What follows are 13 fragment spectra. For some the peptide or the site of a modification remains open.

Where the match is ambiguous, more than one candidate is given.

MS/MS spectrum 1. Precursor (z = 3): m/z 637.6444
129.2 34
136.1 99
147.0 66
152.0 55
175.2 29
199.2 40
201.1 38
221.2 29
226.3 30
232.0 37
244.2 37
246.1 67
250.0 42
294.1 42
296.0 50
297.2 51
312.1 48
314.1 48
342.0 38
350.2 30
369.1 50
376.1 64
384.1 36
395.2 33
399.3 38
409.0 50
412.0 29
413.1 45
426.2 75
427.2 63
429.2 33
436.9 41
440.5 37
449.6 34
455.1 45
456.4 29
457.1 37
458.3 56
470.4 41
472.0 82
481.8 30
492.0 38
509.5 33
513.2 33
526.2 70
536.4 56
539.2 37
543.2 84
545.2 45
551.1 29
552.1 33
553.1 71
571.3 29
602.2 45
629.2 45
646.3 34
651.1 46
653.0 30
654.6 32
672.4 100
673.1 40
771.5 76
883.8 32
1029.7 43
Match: unidentified

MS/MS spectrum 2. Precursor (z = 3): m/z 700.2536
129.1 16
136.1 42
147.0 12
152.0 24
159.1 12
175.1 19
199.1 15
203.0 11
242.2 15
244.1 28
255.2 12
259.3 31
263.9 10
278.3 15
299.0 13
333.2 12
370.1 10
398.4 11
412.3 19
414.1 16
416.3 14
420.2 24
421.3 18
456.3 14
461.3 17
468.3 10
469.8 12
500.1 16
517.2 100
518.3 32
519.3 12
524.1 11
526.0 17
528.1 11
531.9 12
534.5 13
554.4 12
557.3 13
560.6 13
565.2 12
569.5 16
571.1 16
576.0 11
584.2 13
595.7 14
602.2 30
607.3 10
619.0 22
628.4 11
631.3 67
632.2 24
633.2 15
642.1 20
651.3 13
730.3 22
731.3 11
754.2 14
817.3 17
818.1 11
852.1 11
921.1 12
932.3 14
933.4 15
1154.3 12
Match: unknown

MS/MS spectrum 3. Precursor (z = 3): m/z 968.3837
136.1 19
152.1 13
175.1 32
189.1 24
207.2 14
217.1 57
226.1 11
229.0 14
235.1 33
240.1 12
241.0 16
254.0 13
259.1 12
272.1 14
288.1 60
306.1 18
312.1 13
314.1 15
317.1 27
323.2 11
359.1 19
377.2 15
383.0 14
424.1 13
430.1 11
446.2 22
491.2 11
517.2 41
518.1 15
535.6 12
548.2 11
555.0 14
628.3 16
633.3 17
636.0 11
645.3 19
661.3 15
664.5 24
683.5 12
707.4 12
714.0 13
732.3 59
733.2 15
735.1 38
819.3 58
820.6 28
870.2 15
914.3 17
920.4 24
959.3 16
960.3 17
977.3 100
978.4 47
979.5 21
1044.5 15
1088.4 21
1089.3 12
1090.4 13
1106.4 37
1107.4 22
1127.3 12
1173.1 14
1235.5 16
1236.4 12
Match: SEAAAPHAAGGGLS[Phospho]S[Phospho]DEEEGTSSQAEAAR
Confidence: almost certain, 98%
Organism: Mus musculus
Peak annotations:
m/z 175.1: y1
m/z 189.1: a2
m/z 217.1: b2
m/z 229.0: y2-NH3
m/z 259.1: y5²⁺
m/z 288.1: b3
m/z 317.1: y3
m/z 323.2: y6²⁺
m/z 359.1: b4
m/z 430.1: b5
m/z 446.2: y4
m/z 517.2: y5
m/z 518.1: y5 isotope
m/z 628.3: y6-NH3
m/z 645.3: y6
m/z 732.3: y7
m/z 733.2: y7 isotope
m/z 735.1: b8
m/z 819.3: y8
m/z 920.4: y9
m/z 959.3: b12-H2O or y10-H2O
m/z 977.3: b12 or y10
m/z 1090.4: b13
m/z 1106.4: y11
m/z 1107.4: y11 isotope
m/z 1235.5: y12
m/z 1236.4: y12 isotope

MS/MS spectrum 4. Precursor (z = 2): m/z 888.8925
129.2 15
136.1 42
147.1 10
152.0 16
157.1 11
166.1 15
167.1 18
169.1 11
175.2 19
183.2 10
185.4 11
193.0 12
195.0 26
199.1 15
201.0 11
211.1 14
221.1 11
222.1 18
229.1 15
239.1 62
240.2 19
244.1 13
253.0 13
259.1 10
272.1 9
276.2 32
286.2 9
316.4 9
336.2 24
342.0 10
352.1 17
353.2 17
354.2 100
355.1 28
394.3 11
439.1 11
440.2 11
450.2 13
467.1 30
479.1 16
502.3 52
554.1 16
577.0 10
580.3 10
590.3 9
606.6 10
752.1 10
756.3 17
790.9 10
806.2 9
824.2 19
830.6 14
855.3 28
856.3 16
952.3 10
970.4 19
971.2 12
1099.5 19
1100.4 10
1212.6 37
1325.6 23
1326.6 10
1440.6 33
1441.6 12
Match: THDILEDVNAS[Phospho]PETR
Confidence: almost certain, 99%
Organism: Mus musculus
Peak annotations:
m/z 157.1: y1-H2O
m/z 175.2: y1
m/z 211.1: a2
m/z 221.1: b2-H2O
m/z 239.1: b2
m/z 259.1: y2-NH3
m/z 276.2: y2
m/z 336.2: b3-H2O
m/z 354.2: b3
m/z 355.1: b3 isotope
m/z 439.1: a4
m/z 467.1: b4
m/z 502.3: y4
m/z 580.3: b5
m/z 756.3: y7-H3PO4
m/z 855.3: y8-H3PO4
m/z 856.3: y8-H3PO4 isotope
m/z 970.4: y9-H3PO4
m/z 971.2: y9-H3PO4 isotope
m/z 1099.5: y10-H3PO4
m/z 1100.4: y10-H3PO4 isotope
m/z 1212.6: y11-H3PO4
m/z 1325.6: y12-H3PO4
m/z 1326.6: y12-H3PO4 isotope
m/z 1440.6: y13-H3PO4
m/z 1441.6: y13-H3PO4 isotope

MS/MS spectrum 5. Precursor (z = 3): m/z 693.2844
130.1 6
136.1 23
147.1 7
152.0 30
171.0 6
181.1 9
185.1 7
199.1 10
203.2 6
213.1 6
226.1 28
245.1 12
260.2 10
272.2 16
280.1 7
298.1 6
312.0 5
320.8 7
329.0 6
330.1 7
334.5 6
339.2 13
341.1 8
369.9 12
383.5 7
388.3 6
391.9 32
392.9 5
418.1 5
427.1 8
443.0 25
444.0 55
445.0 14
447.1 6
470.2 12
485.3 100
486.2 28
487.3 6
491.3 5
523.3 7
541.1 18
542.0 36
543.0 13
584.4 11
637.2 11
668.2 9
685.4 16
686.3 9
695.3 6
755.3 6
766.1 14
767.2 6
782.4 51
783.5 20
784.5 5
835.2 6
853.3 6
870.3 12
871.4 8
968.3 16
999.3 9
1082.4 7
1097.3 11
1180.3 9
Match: RDS[Phospho]ESES[Phospho]DETPTVPQLK
Confidence: about even, 50%
Could also be: RDS[Phospho]ES[Phospho]ESDETPTVPQLK (less likely, 30%); RDS[Phospho]ESESDET[Phospho]PTVPQLK (less likely, 15%)
The fragments leave the site open.
Organism: Mus musculus
Peak annotations for the leading candidate:
m/z 130.1: y1-NH3
m/z 147.1: y1
m/z 171.0: b3-H3PO4²⁺
m/z 260.2: y2
m/z 272.2: b2
m/z 341.1: b3-H3PO4
m/z 388.3: y3
m/z 391.9: y7²⁺
m/z 427.1: b7-H3PO4²⁺
m/z 470.2: b4-H3PO4
m/z 485.3: y4
m/z 486.2: y4 isotope
m/z 584.4: y5
m/z 637.2: b5-H2O
m/z 685.4: y6
m/z 766.1: b6-H2O
m/z 782.4: y7
m/z 783.5: y7 isotope
m/z 853.3: b7-H3PO4
m/z 968.3: b8-H3PO4
m/z 1097.3: b9-H3PO4

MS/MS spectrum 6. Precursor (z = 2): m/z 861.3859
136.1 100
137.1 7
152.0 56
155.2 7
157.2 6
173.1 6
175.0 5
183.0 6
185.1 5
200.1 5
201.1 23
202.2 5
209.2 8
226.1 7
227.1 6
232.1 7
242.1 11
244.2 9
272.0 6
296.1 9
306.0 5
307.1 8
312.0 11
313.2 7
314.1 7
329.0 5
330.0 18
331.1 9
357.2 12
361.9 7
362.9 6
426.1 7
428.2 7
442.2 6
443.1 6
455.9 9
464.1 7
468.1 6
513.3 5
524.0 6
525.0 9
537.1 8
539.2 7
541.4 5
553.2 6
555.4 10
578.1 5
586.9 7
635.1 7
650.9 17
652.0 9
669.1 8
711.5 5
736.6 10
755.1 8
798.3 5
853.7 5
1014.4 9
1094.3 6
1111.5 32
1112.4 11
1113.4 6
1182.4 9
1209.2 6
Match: EAIQAPSEENES[Phospho]PLK
Confidence: almost certain, 98%
Organism: Mus musculus
Peak annotations:
m/z 173.1: a2
m/z 183.0: b2-H2O
m/z 201.1: b2
m/z 242.1: y2-H2O
m/z 296.1: b3-H2O
m/z 357.2: y3
m/z 426.1: y4-H3PO4
m/z 442.2: b4
m/z 524.0: y4
m/z 555.4: y5-H3PO4
m/z 1014.4: y9-H3PO4
m/z 1094.3: y9-H2O
m/z 1111.5: y10-H3PO4
m/z 1182.4: y11-H3PO4

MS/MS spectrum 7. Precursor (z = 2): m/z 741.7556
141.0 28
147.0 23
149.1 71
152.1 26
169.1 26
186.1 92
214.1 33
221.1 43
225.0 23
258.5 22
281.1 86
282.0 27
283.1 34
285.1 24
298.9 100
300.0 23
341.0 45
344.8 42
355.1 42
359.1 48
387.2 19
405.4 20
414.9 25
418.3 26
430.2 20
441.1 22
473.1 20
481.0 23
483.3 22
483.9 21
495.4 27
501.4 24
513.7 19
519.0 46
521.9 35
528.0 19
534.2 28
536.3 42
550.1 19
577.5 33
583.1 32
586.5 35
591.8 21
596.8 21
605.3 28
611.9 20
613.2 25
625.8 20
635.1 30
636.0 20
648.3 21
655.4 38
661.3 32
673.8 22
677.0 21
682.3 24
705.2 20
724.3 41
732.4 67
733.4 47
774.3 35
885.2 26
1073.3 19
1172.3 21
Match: NVS[Phospho]T[Phospho]ESGENEEK
Confidence: about even, 55%
Could also be: NVS[Phospho]TES[Phospho]GENEEK (less likely, 25%); NVST[Phospho]ES[Phospho]GENEEK (less likely, 20%)
The fragments leave the site open.
Organism: Mus musculus
Peak annotations for the leading candidate:
m/z 147.0: y1
m/z 186.1: a2
m/z 214.1: b2
m/z 283.1: b3-H3PO4
m/z 387.2: y3-H2O
m/z 405.4: y3
m/z 519.0: y4
m/z 534.2: a4
m/z 586.5: y10-H3PO4²⁺
m/z 635.1: y10²⁺
m/z 648.3: y5
m/z 705.2: y6
m/z 732.4: parent-H2O²⁺

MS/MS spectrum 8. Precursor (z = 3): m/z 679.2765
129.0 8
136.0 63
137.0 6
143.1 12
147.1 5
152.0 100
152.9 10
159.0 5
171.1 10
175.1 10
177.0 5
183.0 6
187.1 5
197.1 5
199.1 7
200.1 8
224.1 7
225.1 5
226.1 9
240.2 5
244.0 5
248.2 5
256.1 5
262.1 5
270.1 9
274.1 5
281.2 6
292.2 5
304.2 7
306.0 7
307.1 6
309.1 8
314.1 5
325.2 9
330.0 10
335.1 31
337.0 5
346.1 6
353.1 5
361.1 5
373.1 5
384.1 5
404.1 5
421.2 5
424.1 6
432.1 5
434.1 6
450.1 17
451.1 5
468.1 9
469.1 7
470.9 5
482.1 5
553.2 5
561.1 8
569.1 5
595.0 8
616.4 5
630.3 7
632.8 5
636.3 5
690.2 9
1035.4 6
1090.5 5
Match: no reliable match

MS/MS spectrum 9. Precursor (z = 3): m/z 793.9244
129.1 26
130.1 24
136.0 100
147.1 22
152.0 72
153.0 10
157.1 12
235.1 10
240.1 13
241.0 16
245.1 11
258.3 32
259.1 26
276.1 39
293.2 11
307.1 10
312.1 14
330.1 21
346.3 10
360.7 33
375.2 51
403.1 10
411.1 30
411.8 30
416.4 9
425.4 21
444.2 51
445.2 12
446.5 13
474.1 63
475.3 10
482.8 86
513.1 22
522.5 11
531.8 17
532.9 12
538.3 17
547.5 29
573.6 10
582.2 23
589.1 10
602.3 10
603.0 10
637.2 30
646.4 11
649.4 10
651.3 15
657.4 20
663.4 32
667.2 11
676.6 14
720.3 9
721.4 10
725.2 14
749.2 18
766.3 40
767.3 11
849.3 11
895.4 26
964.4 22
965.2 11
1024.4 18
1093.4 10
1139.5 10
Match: RT[Phospho]ADS[Phospho]S[Phospho]S[Phospho]SEDEEEYVVEK
Confidence: less likely, 25%
Could also be: RT[Phospho]ADS[Phospho]SS[Phospho]S[Phospho]EDEEEYVVEK (less likely, 20%); RT[Phospho]ADS[Phospho]S[Phospho]SS[Phospho]EDEEEYVVEK (less likely, 20%); RT[Phospho]ADSS[Phospho]S[Phospho]S[Phospho]EDEEEYVVEK (less likely, 15%)
The fragments leave the site open.
Organism: Mus musculus
Peak annotations for the leading candidate:
m/z 136.0: imm(Y)
m/z 147.1: y1
m/z 240.1: b2-H3PO4
m/z 276.1: y2
m/z 346.3: b5²⁺
m/z 375.2: y3
m/z 474.1: y4
m/z 475.3: y4 isotope
m/z 513.1: b7²⁺ or y8²⁺
m/z 637.2: y5
m/z 766.3: y6
m/z 767.3: y6 isotope
m/z 895.4: y7
m/z 1024.4: y8
m/z 1139.5: y9

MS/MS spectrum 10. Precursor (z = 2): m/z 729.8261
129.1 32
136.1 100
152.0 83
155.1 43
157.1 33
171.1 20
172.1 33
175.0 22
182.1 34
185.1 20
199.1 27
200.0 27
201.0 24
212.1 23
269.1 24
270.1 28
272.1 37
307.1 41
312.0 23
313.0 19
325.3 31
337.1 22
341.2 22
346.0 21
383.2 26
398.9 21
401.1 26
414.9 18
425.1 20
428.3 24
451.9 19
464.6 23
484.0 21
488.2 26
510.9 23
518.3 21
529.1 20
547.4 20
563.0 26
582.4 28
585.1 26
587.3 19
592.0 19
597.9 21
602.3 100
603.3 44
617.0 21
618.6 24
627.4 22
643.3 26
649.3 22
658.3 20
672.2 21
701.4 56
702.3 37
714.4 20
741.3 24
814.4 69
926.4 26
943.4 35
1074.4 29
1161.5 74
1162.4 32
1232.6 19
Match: QASMELVNS[Phospho]FPR
Confidence: almost certain, 98%
Organism: Mus musculus
Peak annotations:
m/z 157.1: y1-H2O
m/z 172.1: a2
m/z 175.0: y1
m/z 182.1: b2-H2O
m/z 269.1: b3-H2O
m/z 270.1: b3-NH3
m/z 272.1: y2
m/z 401.1: b4-NH3
m/z 488.2: y4-H3PO4
m/z 529.1: b5-H2O
m/z 547.4: b5
m/z 602.3: y5-H3PO4
m/z 603.3: y5-H3PO4 isotope
m/z 617.0: y11-H3PO4²⁺
m/z 643.3: b6-NH3
m/z 701.4: y6-H3PO4
m/z 741.3: b7-H2O
m/z 814.4: y7-H3PO4
m/z 943.4: y8-H3PO4
m/z 1074.4: y9-H3PO4
m/z 1161.5: y10-H3PO4
m/z 1162.4: y10-H3PO4 isotope
m/z 1232.6: y11-H3PO4

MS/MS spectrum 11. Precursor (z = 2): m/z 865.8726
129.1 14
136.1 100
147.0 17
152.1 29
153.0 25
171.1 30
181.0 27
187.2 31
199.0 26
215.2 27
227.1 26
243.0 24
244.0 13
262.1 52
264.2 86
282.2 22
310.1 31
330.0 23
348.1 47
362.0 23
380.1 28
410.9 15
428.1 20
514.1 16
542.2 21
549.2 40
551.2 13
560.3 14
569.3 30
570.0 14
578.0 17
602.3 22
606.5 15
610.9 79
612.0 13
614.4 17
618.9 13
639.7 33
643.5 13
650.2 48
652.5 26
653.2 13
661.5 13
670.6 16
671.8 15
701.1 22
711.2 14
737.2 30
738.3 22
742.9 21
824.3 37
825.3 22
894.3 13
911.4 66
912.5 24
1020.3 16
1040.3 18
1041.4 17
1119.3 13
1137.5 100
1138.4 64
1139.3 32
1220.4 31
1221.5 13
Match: LTPTT[Phospho]PESSSTGTEDK
Confidence: highly likely, 90%
Organism: Mus musculus
Peak annotations:
m/z 129.1: y1-H2O
m/z 147.0: y1
m/z 187.2: a2
m/z 215.2: b2
m/z 262.1: y2
m/z 549.2: y5
m/z 569.3: y11²⁺
m/z 610.9: y12-H3PO4²⁺
m/z 650.2: y6
m/z 661.5: y13-H3PO4²⁺
m/z 737.2: y7
m/z 824.3: y8
m/z 825.3: y8 isotope
m/z 894.3: y9-NH3
m/z 911.4: y9
m/z 912.5: y9 isotope
m/z 1040.3: y10
m/z 1137.5: y11
m/z 1138.4: y11 isotope
m/z 1220.4: y12-H3PO4

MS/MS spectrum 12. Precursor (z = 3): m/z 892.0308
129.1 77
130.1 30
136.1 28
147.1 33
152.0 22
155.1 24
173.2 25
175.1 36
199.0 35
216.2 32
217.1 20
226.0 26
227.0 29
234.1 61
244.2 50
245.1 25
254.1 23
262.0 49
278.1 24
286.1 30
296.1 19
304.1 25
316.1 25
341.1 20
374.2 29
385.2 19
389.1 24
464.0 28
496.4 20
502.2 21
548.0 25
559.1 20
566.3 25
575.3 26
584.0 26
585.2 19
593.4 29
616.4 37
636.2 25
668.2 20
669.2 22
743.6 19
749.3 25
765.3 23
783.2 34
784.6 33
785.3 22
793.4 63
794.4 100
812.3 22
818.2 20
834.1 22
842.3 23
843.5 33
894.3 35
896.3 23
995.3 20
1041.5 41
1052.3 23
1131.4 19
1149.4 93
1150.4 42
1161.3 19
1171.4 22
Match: not identified

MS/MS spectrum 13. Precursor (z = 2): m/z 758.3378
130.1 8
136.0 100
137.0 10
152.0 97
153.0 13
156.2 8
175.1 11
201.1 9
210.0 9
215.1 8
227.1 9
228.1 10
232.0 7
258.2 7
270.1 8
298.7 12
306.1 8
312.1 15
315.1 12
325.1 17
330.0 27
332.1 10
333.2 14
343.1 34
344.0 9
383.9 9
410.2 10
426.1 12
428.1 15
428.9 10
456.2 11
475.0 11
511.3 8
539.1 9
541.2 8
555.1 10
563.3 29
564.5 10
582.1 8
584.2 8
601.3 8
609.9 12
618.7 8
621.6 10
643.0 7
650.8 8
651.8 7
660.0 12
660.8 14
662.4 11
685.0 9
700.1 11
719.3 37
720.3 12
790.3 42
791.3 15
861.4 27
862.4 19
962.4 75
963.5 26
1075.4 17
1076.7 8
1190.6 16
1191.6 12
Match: S[Phospho]TGDITAAGVTEASR
Confidence: more likely than not, 80%
Could also be: ST[Phospho]GDITAAGVTEASR (less likely, 15%)
The fragments leave the site open.
Organism: Mus musculus
Peak annotations for the leading candidate:
m/z 175.1: y1
m/z 228.1: b3-H3PO4
m/z 315.1: y3-H2O
m/z 333.2: y3
m/z 343.1: b4-H3PO4
m/z 456.2: b5-H3PO4
m/z 563.3: y5
m/z 564.5: y5 isotope
m/z 662.4: y6
m/z 719.3: y7
m/z 720.3: y7 isotope
m/z 790.3: y8
m/z 791.3: y8 isotope
m/z 861.4: y9
m/z 862.4: y9 isotope
m/z 962.4: y10
m/z 963.5: y10 isotope
m/z 1075.4: y11
m/z 1190.6: y12
m/z 1191.6: y12 isotope

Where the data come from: Sample origin: Mus musculus. MS used: Orbitrap Fusion Lumos. Fragment m/z values are accurate only to about 0.5.